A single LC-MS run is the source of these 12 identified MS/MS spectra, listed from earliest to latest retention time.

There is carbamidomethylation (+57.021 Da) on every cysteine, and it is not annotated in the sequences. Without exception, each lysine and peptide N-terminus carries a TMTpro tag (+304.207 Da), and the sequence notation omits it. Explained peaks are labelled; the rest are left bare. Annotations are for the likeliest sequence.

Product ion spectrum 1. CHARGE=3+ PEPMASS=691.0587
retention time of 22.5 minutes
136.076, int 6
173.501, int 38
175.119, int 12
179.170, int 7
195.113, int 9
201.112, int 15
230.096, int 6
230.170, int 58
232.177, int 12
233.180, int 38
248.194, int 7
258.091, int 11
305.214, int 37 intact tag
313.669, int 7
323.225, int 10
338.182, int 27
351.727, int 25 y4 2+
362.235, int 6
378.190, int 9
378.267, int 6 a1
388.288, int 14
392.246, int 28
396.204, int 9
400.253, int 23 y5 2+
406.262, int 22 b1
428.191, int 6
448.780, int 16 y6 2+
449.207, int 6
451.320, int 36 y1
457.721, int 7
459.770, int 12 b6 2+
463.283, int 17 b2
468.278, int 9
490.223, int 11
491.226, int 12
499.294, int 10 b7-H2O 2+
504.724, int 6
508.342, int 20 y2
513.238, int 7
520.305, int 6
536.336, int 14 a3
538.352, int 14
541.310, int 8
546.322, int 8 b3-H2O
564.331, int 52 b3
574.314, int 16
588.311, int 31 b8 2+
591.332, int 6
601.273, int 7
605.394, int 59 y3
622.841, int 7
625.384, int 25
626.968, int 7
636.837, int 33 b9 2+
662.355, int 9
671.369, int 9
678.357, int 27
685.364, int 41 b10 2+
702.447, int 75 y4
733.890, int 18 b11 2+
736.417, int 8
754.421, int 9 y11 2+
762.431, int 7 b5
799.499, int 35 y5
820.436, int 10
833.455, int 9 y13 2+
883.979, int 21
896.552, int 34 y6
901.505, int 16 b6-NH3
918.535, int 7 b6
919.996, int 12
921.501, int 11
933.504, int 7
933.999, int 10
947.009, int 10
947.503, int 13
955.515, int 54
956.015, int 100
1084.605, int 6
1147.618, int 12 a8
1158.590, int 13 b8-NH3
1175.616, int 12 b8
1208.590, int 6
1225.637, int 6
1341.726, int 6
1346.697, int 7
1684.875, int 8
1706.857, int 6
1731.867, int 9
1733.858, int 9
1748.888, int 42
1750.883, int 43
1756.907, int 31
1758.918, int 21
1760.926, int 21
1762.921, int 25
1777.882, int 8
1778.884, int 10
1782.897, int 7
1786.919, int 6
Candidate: TGTPTRPCPPPPGK
Posterior probability: 99%
From protein: Epidermal growth factor receptor pathway substrate 15 (Eps15, A0A8I5YC99)
Species: Rattus norvegicus
Order not shown by the fragments: P4-T5, P7-C8

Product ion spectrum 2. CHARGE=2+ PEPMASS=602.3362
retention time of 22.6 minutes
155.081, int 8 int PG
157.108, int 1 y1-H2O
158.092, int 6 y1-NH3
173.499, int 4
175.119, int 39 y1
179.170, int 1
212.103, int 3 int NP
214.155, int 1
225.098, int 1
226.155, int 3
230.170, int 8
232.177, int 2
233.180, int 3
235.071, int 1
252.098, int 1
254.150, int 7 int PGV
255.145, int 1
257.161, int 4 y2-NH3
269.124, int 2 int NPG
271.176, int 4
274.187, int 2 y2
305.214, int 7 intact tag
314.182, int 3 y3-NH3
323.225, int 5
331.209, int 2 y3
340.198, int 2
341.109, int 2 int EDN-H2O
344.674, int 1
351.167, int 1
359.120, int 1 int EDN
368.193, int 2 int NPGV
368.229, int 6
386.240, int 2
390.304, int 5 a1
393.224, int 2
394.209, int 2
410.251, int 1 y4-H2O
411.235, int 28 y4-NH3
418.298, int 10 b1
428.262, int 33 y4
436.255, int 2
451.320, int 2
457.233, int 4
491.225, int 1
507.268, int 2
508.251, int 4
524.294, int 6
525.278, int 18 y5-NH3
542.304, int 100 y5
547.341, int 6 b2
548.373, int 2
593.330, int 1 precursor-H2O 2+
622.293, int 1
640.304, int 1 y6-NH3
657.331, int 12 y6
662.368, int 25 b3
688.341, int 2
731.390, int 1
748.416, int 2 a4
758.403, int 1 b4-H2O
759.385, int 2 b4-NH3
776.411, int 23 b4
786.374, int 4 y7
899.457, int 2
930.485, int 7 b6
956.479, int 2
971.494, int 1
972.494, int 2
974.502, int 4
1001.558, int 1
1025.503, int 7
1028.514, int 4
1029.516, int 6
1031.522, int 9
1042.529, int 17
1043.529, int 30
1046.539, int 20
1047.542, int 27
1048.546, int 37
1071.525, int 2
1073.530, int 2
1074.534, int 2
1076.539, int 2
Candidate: LEDNPGVR
Posterior probability: 99%
From protein: Anion exchange protein 3 (Slc4a3, P23348)
Species: Rattus norvegicus
Order not shown by the fragments: none

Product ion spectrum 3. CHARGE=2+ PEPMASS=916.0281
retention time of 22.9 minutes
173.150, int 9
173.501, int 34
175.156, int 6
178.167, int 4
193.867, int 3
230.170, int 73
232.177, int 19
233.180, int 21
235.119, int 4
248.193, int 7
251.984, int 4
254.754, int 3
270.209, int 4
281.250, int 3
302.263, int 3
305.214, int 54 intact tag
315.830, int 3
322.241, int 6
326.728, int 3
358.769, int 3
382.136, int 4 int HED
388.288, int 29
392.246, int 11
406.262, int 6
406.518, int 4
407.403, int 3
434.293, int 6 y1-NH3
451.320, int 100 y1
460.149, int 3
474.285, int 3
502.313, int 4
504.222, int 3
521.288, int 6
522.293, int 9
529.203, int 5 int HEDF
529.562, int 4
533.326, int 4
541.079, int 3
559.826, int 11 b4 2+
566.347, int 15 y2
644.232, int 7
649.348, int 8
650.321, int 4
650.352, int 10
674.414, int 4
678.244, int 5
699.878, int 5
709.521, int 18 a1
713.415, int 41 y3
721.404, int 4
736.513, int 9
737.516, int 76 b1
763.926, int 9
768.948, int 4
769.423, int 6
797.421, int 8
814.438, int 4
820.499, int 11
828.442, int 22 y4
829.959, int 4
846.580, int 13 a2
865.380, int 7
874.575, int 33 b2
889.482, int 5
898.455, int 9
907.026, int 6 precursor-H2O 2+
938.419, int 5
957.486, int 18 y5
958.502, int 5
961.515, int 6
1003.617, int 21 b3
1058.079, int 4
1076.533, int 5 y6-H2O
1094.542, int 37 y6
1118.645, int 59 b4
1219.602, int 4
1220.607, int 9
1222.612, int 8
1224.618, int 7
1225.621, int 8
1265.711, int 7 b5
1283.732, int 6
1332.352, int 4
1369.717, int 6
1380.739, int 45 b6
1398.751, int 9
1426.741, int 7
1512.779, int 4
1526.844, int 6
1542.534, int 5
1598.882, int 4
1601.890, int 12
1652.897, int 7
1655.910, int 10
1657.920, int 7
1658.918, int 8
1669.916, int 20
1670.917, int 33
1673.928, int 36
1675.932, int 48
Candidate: KHEDFDK
Posterior probability: 99%
Order not shown by the fragments: none

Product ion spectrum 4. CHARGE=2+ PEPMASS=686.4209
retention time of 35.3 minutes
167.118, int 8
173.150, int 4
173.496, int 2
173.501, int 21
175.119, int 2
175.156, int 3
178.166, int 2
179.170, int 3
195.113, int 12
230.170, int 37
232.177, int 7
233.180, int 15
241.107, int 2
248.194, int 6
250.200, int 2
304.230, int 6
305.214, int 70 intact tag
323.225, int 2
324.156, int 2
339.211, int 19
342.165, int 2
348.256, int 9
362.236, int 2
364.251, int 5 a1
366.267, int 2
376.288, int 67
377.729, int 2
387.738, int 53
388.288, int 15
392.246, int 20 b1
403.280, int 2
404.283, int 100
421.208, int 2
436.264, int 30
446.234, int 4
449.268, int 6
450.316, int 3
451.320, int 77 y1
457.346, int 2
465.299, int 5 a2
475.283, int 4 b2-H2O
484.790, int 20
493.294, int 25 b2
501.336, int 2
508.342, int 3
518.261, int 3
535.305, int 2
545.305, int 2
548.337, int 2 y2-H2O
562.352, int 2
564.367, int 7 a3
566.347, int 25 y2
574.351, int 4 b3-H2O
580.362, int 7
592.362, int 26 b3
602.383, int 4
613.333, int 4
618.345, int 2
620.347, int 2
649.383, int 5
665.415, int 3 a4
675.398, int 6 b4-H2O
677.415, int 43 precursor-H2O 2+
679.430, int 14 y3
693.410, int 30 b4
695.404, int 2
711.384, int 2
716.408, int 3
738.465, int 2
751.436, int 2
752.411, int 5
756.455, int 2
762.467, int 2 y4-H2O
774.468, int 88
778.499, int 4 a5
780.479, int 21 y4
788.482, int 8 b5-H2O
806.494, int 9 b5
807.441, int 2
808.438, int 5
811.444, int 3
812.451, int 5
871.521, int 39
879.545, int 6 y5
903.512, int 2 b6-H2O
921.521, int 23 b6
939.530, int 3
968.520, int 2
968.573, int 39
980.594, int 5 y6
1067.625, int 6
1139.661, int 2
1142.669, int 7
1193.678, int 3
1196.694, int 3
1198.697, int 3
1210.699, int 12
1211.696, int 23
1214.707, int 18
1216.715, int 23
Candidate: STVTIDK
Posterior probability: 99%
From protein: Family with sequence similarity 185, member A (Fam185a, A0A8I6A565)
Species: Rattus norvegicus
Order not shown by the fragments: none

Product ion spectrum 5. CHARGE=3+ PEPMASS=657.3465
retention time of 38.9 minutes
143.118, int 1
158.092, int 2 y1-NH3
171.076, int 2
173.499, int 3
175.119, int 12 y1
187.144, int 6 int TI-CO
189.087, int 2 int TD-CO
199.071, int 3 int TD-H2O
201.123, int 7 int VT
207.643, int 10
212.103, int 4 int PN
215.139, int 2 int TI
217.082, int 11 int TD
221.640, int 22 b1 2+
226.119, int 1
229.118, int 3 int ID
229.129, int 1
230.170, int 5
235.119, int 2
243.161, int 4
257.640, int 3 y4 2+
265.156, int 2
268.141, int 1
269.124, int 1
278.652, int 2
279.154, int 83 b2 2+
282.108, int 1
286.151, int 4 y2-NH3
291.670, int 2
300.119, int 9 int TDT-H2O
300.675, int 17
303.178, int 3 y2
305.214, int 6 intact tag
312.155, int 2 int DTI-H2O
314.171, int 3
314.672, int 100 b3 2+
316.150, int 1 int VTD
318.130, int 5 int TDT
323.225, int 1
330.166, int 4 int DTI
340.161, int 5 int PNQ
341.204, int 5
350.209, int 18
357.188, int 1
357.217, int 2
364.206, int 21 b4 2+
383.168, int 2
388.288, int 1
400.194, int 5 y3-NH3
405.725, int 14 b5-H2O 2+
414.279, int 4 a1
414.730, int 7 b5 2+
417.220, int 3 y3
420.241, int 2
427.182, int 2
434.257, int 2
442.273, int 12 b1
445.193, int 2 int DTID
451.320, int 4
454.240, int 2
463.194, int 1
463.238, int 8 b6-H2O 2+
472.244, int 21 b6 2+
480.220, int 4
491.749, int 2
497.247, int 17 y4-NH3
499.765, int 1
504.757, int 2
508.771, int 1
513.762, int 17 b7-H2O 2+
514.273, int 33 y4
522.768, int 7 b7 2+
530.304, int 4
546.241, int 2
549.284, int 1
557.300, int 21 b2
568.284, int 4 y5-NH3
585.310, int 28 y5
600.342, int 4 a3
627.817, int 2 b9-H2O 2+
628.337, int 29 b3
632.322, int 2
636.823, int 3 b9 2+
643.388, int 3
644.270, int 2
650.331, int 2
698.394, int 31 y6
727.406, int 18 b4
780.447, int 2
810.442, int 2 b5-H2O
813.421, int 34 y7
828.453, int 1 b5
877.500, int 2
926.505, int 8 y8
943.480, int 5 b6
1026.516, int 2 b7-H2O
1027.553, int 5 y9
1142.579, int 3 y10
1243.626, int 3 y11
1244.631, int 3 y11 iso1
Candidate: HDAVTDTIDIAPNQR
Posterior probability: 99%
From protein: Activin receptor type-1B (Acvr1b, P80202)
Species: Rattus norvegicus
Order not shown by the fragments: none

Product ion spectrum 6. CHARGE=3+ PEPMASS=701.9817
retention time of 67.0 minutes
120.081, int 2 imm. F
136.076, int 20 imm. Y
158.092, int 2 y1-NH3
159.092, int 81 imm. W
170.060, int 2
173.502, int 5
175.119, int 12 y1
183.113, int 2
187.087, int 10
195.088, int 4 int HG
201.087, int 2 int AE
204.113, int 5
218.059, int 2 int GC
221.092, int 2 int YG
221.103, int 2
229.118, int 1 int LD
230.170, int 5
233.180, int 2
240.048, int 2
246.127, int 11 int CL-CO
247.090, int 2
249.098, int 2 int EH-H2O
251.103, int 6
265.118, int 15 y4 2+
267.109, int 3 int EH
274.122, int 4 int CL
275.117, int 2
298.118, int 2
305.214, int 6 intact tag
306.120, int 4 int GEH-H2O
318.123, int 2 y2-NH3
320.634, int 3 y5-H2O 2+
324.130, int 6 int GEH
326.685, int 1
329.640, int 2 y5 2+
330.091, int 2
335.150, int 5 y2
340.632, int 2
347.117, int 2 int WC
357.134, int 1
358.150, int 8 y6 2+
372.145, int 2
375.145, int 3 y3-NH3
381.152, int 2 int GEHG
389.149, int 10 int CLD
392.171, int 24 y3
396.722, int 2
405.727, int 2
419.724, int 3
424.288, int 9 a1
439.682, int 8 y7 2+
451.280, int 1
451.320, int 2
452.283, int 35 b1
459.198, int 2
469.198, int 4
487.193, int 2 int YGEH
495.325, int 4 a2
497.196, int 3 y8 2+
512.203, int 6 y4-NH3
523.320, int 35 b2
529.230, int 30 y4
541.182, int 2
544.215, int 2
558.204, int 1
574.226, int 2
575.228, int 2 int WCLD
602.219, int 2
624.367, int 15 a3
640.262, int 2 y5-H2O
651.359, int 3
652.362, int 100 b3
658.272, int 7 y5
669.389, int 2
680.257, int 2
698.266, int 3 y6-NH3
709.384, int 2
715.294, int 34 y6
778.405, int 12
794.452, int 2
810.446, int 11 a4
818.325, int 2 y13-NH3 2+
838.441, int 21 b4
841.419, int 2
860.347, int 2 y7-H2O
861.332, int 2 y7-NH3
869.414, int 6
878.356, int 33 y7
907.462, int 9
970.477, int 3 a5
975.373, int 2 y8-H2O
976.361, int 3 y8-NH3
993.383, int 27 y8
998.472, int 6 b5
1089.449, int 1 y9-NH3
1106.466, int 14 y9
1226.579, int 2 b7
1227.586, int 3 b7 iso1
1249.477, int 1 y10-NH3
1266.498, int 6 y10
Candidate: FAEWCLDYGEHGCR
Posterior probability: 99%
From protein: Glutathione S-transferase LANCL1 (Lancl1, Q9QX69)
Species: Rattus norvegicus
Order not shown by the fragments: none

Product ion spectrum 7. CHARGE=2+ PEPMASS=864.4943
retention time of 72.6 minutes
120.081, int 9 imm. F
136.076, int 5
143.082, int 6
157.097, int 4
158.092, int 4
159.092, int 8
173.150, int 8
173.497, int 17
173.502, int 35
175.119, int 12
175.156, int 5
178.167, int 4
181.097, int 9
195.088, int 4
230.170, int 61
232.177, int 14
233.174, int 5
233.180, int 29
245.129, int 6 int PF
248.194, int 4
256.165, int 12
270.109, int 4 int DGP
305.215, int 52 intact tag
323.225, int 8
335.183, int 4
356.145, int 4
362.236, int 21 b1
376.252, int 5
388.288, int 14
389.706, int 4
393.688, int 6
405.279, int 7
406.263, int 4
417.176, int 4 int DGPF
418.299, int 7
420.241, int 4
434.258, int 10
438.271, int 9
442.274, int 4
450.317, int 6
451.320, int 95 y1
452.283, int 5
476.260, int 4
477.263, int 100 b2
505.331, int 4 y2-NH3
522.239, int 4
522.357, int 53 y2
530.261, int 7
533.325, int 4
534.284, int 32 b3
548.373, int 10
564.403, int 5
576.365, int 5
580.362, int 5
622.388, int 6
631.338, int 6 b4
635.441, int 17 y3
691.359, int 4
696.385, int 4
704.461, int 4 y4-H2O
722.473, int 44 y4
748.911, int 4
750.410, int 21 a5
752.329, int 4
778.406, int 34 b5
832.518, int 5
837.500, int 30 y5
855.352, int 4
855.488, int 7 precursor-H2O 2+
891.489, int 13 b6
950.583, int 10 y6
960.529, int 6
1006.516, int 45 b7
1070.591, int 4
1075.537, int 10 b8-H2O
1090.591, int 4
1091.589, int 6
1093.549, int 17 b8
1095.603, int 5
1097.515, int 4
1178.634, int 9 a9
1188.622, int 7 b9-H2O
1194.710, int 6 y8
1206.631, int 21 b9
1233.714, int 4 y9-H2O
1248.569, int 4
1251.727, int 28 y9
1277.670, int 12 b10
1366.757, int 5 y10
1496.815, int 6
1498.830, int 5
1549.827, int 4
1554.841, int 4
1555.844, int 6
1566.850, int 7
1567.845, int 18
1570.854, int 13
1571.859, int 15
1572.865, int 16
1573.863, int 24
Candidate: GDGPFIDSLAK
Posterior probability: 99%
From protein: Arpin (Arpin, A0A8I5ZPJ3)
Species: Rattus norvegicus
Order not shown by the fragments: none

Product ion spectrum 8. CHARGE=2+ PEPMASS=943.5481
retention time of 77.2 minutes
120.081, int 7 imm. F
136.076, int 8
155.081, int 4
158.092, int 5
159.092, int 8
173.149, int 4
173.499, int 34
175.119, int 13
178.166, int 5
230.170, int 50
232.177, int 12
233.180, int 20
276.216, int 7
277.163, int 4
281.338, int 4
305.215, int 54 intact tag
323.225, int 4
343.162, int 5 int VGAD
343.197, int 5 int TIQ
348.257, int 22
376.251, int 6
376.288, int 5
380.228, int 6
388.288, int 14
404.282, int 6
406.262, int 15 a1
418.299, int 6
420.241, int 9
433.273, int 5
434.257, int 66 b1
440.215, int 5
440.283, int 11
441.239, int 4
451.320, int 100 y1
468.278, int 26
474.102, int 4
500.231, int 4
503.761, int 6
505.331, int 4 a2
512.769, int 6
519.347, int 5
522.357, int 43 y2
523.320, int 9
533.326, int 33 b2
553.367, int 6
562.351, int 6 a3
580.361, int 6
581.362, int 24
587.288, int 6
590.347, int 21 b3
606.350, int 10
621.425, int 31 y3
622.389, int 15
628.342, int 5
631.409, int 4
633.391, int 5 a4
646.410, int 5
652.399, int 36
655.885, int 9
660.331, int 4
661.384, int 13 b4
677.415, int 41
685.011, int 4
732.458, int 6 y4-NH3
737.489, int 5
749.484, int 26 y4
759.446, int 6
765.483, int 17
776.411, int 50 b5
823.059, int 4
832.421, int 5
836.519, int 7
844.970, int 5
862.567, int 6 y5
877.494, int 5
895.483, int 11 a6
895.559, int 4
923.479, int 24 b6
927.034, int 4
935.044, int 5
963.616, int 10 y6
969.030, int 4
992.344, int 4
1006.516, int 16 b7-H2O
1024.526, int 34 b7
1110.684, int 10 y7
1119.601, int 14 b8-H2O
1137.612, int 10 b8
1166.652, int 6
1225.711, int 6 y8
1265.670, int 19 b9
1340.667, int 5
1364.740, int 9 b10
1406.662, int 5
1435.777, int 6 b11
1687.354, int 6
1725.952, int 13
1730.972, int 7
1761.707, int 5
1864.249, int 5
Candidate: EVGADFTIQVAK
Posterior probability: 99%
Order not shown by the fragments: none

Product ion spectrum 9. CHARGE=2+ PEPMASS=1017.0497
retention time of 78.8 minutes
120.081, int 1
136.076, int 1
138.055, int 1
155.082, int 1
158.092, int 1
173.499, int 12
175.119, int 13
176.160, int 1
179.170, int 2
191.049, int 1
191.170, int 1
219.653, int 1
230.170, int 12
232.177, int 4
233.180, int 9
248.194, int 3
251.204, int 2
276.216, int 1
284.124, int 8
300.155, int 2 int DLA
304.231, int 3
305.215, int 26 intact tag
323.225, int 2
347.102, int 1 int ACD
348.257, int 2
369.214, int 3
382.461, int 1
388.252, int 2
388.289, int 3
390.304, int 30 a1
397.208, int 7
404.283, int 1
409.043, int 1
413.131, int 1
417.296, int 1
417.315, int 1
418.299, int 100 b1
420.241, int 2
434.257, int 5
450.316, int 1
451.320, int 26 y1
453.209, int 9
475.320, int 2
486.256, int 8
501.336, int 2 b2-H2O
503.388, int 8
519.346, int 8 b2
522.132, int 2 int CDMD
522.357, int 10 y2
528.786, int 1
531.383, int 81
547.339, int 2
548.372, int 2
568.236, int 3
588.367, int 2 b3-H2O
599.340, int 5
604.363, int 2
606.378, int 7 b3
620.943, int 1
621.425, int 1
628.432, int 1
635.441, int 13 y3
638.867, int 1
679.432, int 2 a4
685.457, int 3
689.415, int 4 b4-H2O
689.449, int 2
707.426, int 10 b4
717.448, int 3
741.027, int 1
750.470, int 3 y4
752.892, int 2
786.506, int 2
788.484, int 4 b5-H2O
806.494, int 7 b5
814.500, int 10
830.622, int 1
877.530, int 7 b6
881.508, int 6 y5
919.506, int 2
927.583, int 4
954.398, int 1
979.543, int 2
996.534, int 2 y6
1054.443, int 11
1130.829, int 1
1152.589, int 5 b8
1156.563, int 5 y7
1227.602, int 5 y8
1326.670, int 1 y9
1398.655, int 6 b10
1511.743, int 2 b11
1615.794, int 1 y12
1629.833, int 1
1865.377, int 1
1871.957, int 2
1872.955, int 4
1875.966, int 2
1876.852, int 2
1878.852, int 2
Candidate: ITSTVACDMDLAK
Posterior probability: 99%
From protein: Gamma-aminobutyric acid receptor subunit delta (Gabrd, P18506)
Species: Rattus norvegicus
Order not shown by the fragments: none

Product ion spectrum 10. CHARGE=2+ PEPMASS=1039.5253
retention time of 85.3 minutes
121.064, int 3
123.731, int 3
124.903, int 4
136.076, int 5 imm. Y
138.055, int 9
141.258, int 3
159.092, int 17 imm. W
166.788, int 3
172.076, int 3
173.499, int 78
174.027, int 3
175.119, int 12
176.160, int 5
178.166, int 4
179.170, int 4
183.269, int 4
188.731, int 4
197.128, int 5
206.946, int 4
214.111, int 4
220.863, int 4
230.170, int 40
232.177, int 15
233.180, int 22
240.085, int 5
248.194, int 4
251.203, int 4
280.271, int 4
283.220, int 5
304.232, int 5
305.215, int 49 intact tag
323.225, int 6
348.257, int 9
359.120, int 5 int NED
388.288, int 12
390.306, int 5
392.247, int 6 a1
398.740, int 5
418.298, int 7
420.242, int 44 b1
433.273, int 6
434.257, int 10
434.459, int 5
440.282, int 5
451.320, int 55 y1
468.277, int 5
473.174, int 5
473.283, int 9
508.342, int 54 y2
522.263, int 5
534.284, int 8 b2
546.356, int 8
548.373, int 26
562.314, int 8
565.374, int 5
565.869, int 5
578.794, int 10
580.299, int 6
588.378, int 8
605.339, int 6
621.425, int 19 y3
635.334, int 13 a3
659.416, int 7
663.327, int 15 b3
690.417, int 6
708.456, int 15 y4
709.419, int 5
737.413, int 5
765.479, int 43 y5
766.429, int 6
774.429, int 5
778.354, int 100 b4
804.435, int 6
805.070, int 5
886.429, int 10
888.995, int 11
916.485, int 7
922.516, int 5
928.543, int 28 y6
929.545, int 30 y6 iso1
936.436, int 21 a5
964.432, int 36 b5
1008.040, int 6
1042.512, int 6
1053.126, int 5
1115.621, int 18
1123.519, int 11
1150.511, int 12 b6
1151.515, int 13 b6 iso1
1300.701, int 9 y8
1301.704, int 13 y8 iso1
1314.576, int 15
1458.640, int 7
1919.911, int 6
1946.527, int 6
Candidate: DNEDWWYGSLGK
Posterior probability: 99%
From protein: Jouberin (Ahi1, Q6DTM3)
Species: Rattus norvegicus
Order not shown by the fragments: none

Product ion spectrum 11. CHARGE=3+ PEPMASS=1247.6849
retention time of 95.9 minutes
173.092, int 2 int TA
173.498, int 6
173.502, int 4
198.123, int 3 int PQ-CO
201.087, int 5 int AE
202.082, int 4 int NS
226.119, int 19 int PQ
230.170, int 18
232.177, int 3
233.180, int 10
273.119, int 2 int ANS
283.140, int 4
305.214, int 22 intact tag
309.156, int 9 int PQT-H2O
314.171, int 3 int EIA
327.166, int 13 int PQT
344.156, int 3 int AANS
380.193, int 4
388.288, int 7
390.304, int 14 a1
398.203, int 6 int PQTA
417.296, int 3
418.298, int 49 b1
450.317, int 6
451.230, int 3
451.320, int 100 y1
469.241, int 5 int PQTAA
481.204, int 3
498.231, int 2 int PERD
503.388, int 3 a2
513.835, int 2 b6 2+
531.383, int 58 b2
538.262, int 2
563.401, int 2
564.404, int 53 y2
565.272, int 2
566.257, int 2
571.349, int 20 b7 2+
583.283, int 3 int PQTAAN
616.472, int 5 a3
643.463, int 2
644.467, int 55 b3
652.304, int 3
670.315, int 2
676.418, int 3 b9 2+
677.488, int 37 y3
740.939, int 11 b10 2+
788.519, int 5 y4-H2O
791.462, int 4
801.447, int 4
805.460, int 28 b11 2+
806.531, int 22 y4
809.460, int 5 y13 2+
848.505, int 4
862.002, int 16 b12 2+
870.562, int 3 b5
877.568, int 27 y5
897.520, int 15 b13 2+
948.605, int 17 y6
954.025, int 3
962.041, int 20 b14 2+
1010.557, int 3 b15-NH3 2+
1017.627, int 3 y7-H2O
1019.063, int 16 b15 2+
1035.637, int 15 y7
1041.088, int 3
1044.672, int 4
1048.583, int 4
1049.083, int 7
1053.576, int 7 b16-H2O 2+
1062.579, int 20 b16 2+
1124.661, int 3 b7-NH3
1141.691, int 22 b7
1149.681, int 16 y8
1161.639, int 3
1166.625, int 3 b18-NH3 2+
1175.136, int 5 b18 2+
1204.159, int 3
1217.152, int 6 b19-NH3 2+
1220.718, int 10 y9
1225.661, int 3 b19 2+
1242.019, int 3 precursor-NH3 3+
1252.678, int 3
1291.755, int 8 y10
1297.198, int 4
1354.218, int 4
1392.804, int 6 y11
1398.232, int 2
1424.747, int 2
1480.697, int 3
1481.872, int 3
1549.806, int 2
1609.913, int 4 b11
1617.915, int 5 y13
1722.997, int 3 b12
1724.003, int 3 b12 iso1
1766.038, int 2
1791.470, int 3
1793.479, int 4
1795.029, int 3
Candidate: LLIPERDPLEEIAENSPQTAANSAAELLK
Posterior probability: 99%
From protein: Tensin 3 (Tns3, A0A8I6A502)
Species: Rattus norvegicus
Order not shown by the fragments: P4-E5, P8-L9, P17-Q18

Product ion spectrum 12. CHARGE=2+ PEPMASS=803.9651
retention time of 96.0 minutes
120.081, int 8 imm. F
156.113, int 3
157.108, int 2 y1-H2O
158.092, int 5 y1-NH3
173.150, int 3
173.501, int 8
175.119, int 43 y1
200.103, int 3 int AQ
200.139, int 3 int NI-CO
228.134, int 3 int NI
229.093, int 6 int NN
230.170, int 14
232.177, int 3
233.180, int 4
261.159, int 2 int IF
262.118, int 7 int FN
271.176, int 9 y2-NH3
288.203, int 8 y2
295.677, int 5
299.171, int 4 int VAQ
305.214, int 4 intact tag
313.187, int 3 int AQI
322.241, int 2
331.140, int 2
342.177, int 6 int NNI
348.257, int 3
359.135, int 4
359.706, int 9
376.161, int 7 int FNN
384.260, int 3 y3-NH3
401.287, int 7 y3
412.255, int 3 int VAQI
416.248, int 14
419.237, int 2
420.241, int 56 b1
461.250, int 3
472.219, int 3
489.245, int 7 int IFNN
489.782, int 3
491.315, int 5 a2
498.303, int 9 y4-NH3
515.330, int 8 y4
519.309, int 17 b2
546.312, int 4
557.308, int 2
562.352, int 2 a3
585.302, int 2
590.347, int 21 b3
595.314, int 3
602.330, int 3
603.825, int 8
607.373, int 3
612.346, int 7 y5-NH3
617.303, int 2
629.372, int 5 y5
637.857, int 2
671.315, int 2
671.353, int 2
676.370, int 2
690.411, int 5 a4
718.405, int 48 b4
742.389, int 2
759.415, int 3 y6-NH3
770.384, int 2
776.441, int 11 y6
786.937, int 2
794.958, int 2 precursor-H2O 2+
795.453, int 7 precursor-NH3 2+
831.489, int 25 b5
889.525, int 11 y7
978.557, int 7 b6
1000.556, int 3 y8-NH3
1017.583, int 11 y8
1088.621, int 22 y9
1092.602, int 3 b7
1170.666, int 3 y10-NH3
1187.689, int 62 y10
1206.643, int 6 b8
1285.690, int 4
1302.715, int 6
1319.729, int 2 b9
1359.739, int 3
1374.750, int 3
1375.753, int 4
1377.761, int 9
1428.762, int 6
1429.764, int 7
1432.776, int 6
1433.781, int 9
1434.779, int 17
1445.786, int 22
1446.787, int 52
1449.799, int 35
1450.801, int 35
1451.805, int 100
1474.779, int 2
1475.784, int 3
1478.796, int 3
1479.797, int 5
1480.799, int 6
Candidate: DVAQIFNNILR
Posterior probability: 99%
From protein: Calcium binding protein 39 (Cab39, A0A0G2JZH0)
Species: Rattus norvegicus
Order not shown by the fragments: none

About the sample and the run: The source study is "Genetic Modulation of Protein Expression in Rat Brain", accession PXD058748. The sample material stems from Rattus norvegicus. Brain proteomes of two parental rat strains and 29 HXB/BXH recombinant inbred strains were profiled by TMT-based proteomics to map genetic regulation of protein expression. Runs are fractions of pooled TMT-labelled samples, so individual strains are mixed within each run. Recorded for this sample: material: whole brain. Proteins were subjected to digestion with trypsin. The mass spectrometer used was Orbitrap Fusion, with HCD as the fragmentation method.